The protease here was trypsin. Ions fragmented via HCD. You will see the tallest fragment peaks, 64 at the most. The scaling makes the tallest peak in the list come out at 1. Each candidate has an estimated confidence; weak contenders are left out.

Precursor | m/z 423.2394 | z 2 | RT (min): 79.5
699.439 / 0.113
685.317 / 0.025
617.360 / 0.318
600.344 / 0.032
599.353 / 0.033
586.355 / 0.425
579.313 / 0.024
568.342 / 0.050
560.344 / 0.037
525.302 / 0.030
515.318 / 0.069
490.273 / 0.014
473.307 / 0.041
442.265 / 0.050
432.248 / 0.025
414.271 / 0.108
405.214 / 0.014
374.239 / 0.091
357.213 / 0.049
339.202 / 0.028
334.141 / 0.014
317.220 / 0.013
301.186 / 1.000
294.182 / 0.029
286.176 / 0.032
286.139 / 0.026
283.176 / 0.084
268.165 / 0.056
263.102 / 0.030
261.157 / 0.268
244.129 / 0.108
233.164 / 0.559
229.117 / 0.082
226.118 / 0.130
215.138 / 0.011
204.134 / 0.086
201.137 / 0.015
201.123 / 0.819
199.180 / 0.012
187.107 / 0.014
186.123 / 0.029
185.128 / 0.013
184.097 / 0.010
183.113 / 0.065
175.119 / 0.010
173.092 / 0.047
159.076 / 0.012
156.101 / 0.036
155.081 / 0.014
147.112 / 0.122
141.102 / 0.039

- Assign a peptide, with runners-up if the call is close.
  DLGSVLNK
P(correct): 99%
Other possibilities: none close

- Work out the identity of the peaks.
  - 147.11: y1
- 261.16: y2
- 374.24: y3
- 473.31: y4
- 560.34: y5
- 617.36: y6
- 229.12: b2
- 286.14: b3
- 244.13: y2-17
- 357.21: y3-17
- 599.35: y6-18
- 201.12: a2
Further peaks fit a co-eluting peptide: FLATLPGK [z=2] - y2 204.13, y3 301.19, y4 414.27, y5 515.32, y6 586.36, y7 699.44